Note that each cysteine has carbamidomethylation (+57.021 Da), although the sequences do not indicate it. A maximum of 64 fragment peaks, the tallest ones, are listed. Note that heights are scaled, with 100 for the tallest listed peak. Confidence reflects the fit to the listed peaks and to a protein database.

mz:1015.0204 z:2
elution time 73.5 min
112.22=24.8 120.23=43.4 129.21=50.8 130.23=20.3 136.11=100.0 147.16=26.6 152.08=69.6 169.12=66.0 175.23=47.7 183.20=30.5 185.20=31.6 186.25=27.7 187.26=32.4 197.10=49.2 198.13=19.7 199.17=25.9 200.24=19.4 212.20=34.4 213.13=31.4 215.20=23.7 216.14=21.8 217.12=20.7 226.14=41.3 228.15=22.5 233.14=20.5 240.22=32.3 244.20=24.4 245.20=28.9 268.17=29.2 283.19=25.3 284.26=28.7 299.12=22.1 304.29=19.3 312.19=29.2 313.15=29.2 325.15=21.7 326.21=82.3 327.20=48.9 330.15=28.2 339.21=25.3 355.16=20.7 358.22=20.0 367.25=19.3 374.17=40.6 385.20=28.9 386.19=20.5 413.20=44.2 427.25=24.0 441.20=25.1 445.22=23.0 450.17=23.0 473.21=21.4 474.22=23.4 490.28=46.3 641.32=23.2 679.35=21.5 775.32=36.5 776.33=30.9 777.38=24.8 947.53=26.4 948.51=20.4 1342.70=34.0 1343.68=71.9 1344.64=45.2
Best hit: DVPVEFPQGLGLVTICER, 90%
Mass error: -4.3 ppm
Source protein: Porphobilinogen deaminase (hemC, Q8XAP3)
Residues: 84-101
Taxon: Escherichia coli
Neutral mass: 2028.026 Da
Order not shown by the fragments: D1-V2, V4-F6, P7-L10, G11-C16
Fragment assignments:
112.22=24.8[unassigned] 120.23=43.4[imm(F)] 129.21=50.8[unassigned] 130.23=20.3[unassigned] 136.11=100.0[unassigned] 147.16=26.6[unassigned] 152.08=69.6[unassigned] 169.12=66.0[unassigned] 175.23=47.7[y1] 183.20=30.5[unassigned] 185.20=31.6[unassigned] 186.25=27.7[unassigned] 187.26=32.4[a2] 197.10=49.2[b2-18] 198.13=19.7[unassigned] 199.17=25.9[unassigned] 200.24=19.4[unassigned] 212.20=34.4[unassigned] 213.13=31.4[unassigned] 215.20=23.7[b2] 216.14=21.8[unassigned] 217.12=20.7[unassigned] 226.14=41.3[unassigned] 228.15=22.5[unassigned] 233.14=20.5[unassigned] 240.22=32.3[unassigned] 244.20=24.4[unassigned] 245.20=28.9[unassigned] 268.17=29.2[unassigned] 283.19=25.3[unassigned] 284.26=28.7[a3] 299.12=22.1[unassigned] 304.29=19.3[y2] 312.19=29.2[b3] 313.15=29.2[unassigned] 325.15=21.7[unassigned] 326.21=82.3[unassigned] 327.20=48.9[unassigned] 330.15=28.2[unassigned] 339.21=25.3[unassigned] 355.16=20.7[unassigned] 358.22=20.0[unassigned] 367.25=19.3[unassigned] 374.17=40.6[unassigned] 385.20=28.9[unassigned] 386.19=20.5[unassigned] 413.20=44.2[unassigned] 427.25=24.0[unassigned] 441.20=25.1[unassigned] 445.22=23.0[unassigned] 450.17=23.0[unassigned] 473.21=21.4[unassigned] 474.22=23.4[unassigned] 490.28=46.3[unassigned] 641.32=23.2[unassigned] 679.35=21.5[unassigned] 775.32=36.5[unassigned] 776.33=30.9[unassigned] 777.38=24.8[unassigned] 947.53=26.4[y8] 948.51=20.4[y8+i] 1342.70=34.0[y12] 1343.68=71.9[unassigned] 1344.64=45.2[unassigned]

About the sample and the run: The sample analysed here came from Escherichia coli. Clinical Escherichia coli and Klebsiella pneumoniae isolates were profiled by whole genome sequencing, broth microdilution susceptibility testing and shotgun proteomics to see which antimicrobial resistance proteins can be detected by LC-MS/MS and explain resistance to beta-lactams, aminoglycosides and fluoroquinolones. Protein abundances, including porins, were compared between resistant and susceptible isolates. Experimental condition: material: cell pellet; medium: Mueller-Hinton II broth; time: overnight culture. The protease used was trypsin. The instrument was Orbitrap Fusion Lumos, and the fragmentation method was HCD. The fragment scans are low resolution (about ±0.5 m/z).